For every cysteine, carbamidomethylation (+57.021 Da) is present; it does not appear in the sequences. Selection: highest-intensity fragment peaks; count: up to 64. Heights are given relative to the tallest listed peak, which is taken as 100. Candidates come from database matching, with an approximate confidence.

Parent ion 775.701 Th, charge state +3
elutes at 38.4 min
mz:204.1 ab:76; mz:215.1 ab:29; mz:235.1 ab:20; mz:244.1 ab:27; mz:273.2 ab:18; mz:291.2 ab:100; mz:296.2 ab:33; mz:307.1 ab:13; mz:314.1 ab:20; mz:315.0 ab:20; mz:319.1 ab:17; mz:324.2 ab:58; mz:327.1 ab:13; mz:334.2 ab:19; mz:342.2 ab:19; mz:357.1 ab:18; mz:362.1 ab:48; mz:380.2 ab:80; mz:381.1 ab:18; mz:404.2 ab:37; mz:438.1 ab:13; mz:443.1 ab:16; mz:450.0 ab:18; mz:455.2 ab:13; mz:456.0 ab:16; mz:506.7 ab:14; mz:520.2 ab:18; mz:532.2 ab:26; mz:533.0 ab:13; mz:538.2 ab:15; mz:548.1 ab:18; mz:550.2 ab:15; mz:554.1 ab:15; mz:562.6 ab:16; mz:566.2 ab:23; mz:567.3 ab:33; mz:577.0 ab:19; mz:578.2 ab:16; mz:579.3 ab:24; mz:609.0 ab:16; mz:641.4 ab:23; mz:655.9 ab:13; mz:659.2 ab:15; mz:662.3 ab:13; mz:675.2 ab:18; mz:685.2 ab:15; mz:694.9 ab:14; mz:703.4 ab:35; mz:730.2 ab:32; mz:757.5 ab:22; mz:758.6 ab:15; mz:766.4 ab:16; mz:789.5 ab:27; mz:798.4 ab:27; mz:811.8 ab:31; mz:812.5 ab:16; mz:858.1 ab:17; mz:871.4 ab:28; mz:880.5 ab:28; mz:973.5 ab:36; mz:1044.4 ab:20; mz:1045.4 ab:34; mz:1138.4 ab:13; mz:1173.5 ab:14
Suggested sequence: ELHWHPNTHEWQYYISGK [almost certain, 99%]
Modified residues: none
Formula: C109H145N29O29
Calculated monoisotopic mass: 2324.0763 Da
Explained intensity: 49%
Bonds covered: 11 of 17
Protein: Oxalate decarboxylase OxdC (oxdC, O34714)
Residues: 271-288
Residues whose order the peaks leave open: E1-H3, P6-T8, W11-Q12, G17-K18
Fragment ions:
m/z 204.1: y2
m/z 215.1: a2
m/z 273.2: y3-H2O
m/z 291.2: y3
m/z 362.1: b3-H2O
m/z 380.2: b3
m/z 381.1: b3 13C
m/z 404.2: y4
m/z 550.2: y5-NH3
m/z 566.2: b4
m/z 567.3: y5
m/z 577.0: b9++
m/z 641.4: b10++ or b14+++
m/z 655.9: y10++
m/z 685.2: b5-H2O
m/z 703.4: b5
m/z 730.2: y6
m/z 789.5: b12-H2O++
m/z 798.4: b12++
m/z 811.8: y13++
m/z 973.5: y15++
m/z 1044.4: y8
m/z 1173.5: y9

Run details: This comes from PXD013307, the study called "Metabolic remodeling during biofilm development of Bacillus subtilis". Biological source: Bacillus subtilis subsp. subtilis NCIB 3610 = ATCC 6051 = DSM 10. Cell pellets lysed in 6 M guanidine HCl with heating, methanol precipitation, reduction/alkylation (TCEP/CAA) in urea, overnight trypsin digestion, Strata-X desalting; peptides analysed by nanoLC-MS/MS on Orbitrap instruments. Sample details: strain: NCIB 3610; material: pellicle biofilm cells; time: 28 h. The protease used was trypsin. Fragmentation used: HCD. Fragment tolerance: 0.5 m/z.